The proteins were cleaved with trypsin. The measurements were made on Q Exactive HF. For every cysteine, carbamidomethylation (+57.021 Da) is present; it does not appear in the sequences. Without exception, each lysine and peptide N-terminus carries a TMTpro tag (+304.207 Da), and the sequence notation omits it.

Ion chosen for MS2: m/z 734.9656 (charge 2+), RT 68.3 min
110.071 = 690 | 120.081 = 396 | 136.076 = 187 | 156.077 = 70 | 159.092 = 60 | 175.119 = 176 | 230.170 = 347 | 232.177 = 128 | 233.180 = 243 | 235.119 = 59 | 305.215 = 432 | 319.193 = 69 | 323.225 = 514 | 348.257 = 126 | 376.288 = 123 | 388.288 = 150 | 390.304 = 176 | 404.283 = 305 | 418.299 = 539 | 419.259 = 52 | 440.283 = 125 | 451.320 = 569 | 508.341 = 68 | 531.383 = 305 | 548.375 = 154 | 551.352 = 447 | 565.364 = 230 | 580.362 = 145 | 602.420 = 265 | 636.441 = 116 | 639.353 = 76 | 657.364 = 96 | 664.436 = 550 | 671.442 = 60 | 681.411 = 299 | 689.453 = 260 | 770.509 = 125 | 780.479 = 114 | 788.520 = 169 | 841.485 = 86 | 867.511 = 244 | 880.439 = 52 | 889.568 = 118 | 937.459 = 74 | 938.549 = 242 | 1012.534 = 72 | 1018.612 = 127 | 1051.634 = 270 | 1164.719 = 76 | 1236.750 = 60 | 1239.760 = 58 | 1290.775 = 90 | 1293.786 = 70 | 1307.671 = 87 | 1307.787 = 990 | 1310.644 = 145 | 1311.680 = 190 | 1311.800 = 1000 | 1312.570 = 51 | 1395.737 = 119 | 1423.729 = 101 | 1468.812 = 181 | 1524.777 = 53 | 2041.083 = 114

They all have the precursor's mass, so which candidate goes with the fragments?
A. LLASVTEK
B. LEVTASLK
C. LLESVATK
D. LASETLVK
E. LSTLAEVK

LLASVTEK, option A.

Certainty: 99%
Annotated peaks: 305.215 [intact tag] | 390.304 [a1] | 418.299 [b1] | 451.320 [y1] | 531.383 [b2] | 580.362 [y2] | 602.420 [b3] | 671.442 [b4-H2O] | 681.411 [y3] | 689.453 [b4] | 770.509 [b5-H2O] | 780.479 [y4] | 788.520 [b5] | 867.511 [y5] | 889.568 [b6] | 938.549 [y6] | 1018.612 [b7] | 1051.634 [y7]